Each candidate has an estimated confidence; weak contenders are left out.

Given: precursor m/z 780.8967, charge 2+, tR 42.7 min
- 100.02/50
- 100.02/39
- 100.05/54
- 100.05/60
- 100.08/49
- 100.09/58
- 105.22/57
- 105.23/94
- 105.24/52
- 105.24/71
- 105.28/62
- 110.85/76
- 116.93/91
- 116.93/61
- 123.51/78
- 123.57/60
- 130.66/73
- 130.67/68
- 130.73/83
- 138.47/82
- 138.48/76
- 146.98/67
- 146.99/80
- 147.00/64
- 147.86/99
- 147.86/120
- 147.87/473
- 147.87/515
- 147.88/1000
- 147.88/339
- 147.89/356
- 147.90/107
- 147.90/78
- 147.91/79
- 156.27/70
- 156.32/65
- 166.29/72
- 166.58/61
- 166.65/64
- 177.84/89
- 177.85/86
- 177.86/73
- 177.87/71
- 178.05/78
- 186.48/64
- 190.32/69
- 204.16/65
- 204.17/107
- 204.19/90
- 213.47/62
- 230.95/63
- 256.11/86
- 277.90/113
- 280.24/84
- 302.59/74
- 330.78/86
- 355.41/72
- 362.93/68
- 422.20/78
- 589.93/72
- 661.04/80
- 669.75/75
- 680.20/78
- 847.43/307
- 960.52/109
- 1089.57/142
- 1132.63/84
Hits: {"IGSDVEIGANTTIDR": "weak"}
Marked peaks:
847.43,y8
960.52,y9
1089.57,y10

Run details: The specimen is from Nitratidesulfovibrio vulgaris str. Hildenborough. The digest was prepared with trypsin. Setup: Orbitrap Fusion, HCD.